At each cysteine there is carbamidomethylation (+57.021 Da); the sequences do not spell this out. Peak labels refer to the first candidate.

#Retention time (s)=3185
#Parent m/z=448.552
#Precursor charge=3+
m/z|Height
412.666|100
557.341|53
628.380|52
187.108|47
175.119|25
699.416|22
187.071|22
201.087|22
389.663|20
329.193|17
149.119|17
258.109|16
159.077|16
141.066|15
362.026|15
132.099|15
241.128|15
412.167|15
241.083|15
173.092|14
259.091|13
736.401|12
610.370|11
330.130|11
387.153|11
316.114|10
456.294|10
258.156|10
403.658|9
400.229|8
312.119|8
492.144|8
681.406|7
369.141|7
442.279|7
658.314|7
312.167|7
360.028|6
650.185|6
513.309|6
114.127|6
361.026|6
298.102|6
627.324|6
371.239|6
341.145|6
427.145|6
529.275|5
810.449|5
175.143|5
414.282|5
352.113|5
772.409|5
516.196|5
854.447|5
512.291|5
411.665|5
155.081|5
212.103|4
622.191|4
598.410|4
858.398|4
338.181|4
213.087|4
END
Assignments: 557.34: y5, 628.38: y6, 187.11: y2, 699.42: y7, 187.07: b2, 329.19: ATR internal, 258.11: b3, 159.08: a2, 610.37: y6-H2O, 330.13: AEE internal, 387.15: b4, 316.11: DAE internal, 456.29: y4, 400.23: AATR internal, 312.12: AEE-H2O internal, 681.41: y7-H2O, 369.14: b4-H2O, 442.28: ATRI internal, 298.10: DAE-H2O internal, 371.24: TRI internal, 810.45: y8-H2O, 516.20: b5
Potential peptides:
  ADAEEEAATRIPA	99%
Calculated monoisotopic mass: 1342.6365 Da
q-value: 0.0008
Species: Mus musculus

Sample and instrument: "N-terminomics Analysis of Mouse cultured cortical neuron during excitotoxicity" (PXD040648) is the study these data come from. The sample was taken from Mus musculus. Conditions of this sample: strain: C57BL/6; material: primary cortical neurons (embryonic, 7 days in vitro); medium: neurobasal medium with B27; extract: N-terminal peptide enrichment (TAILS); fraction: fraction 1. Proteins were cut into peptides with trypsin. MS instrument: LTQ Orbitrap | fragmentation: HCD.